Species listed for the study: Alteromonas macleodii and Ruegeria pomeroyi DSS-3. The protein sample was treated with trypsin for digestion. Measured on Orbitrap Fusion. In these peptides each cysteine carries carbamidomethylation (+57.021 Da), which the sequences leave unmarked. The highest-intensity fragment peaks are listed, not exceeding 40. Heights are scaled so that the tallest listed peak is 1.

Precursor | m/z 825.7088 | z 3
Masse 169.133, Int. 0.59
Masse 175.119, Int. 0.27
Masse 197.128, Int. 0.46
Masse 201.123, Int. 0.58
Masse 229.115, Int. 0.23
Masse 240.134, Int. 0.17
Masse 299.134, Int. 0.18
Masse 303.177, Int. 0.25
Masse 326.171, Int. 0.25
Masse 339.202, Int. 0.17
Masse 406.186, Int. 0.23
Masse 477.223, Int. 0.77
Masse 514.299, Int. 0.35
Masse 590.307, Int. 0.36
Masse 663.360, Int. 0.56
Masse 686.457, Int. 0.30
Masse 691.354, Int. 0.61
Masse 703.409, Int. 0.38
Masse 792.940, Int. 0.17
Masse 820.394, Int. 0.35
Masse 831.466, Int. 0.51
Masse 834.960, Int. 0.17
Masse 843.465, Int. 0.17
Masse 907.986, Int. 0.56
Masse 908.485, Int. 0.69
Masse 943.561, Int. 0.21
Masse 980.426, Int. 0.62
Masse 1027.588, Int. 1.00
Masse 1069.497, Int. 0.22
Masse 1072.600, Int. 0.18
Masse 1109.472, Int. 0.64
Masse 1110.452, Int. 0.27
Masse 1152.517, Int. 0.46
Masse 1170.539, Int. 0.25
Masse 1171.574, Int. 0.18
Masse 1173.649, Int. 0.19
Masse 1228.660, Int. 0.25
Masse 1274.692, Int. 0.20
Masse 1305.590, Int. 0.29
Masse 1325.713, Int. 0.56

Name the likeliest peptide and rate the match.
{"EVDEFAHAGLTPVECETIACAR": "90%"}

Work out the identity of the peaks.
477.223 -> y4 | 1109.472 -> y9 | 980.426 -> y8 | 691.354 -> y6 | 201.123 -> a2 | 590.307 -> y5 | 820.394 -> y7 | 1305.590 -> y11 | 175.119 -> y1 | 326.171 -> int(PVE) | 1170.539 -> b11 | 229.115 -> b2 | 406.186 -> y3 | 1069.497 -> b10
Apparently also in the isolation window: GKPAAVALEINSPGGSPVQSSLIGAR/3 at m/z 826.12, with 303.177 -> y3 | 703.409 -> y7 | 831.466 -> y8 | 1027.588 -> y10 | 1228.660 -> y13 | 1325.713 -> y14